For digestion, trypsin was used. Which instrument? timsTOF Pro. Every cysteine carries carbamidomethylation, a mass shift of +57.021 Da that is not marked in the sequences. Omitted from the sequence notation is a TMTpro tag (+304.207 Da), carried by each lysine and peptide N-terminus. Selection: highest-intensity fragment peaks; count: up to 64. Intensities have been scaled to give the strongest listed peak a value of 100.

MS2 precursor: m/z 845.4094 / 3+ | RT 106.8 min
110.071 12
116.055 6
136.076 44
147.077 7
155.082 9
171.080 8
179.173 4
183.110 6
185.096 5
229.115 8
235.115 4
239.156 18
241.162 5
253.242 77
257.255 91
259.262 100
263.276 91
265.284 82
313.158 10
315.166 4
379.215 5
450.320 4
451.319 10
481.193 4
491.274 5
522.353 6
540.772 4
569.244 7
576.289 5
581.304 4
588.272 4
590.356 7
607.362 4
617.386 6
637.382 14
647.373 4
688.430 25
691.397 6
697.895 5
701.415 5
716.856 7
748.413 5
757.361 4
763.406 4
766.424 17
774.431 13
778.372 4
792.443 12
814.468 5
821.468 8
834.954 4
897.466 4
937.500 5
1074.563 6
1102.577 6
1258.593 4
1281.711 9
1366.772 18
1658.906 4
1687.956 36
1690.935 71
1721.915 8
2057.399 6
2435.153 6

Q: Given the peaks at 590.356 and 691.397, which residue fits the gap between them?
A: The observed gap, 101.041, agrees with the residue mass of threonine (T), 101.048.

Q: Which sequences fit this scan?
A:
  EGVTTYFSGNCTM[+15.9949]EDAK (99%)

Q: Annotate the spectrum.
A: Imm-Y = 136.076, y1 = 451.319, b2 = 491.274, y2 = 522.353, b3 = 590.356, y3 = 637.382, b4 = 691.397, y4-H2O = 748.413, y4 = 766.424, b5-H2O = 774.431, b5 = 792.443, b6-H2O = 937.500, b7 = 1102.577

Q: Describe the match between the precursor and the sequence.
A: +4.0 ppm, based on a calculated m/z of 845.4060.

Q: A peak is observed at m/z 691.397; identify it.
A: The ion b4 accounts for m/z 691.397: the first 4 residues (EGVT), charge 1+.

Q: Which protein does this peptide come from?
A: Dipeptidyl peptidase 3 (H671_3g10129, A0A061IAX6), residues 191 to 207; it is shared, with other genes numbering 1.

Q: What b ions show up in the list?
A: b2, b3, b4, b5 and b7.